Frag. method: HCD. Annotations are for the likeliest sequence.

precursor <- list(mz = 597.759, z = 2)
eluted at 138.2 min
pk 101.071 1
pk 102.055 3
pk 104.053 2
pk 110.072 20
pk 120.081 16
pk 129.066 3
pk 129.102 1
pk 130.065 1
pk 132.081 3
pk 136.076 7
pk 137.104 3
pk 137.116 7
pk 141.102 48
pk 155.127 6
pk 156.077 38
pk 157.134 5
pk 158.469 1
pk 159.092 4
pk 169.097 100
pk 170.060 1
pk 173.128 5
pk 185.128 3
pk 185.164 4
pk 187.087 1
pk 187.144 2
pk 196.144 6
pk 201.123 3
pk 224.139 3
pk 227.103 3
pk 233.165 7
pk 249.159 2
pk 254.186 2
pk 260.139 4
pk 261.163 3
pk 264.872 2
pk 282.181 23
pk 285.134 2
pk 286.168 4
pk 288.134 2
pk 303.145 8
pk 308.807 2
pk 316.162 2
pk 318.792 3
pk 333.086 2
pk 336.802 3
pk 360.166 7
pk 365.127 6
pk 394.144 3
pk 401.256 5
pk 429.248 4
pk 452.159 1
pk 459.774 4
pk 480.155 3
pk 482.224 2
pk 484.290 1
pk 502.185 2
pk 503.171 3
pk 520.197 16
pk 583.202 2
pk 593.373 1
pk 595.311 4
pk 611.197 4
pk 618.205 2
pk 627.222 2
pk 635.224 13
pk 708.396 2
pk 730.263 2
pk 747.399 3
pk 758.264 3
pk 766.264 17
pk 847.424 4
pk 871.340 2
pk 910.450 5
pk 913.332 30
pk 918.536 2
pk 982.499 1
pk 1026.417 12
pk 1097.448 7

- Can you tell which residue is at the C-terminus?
  Histidine, symbol H.

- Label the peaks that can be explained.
  104.053: imm M, 110.072: imm H, 120.081: imm F, 141.102: a2, 156.077: y1, 157.134: int. AI-28, 169.097: b2, 185.128: int. AI, 254.186: a3, 282.181: b3, 285.134: y2-18, 303.145: y2, 333.086: int. DC[Carbamidomethyl]G, 360.166: y3, 365.127: int. C[Carbamidomethyl]GF, 394.144: int. FMD, 401.256: a4, 429.248: b4, 480.155: int. DC[Carbamidomethyl]GF, 502.185: y4-18, 520.197: y4, 635.224: y5, 766.264: y6, 913.332: y7, 1026.417: y8, 1097.448: y9

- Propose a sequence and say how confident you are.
  PAIFMDC[Carbamidomethyl]GFH
Confidence: secure, 99%
Lower-ranked matches: none close

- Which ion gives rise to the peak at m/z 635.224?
  The ion observed at m/z 635.224 is y5. It represents the last 5 residues (DCGFH), charge 1+.

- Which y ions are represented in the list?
  y1, y2, y3, y4, y5, y6, y7, y8 and y9.

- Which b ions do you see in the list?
  b2, b3 and b4.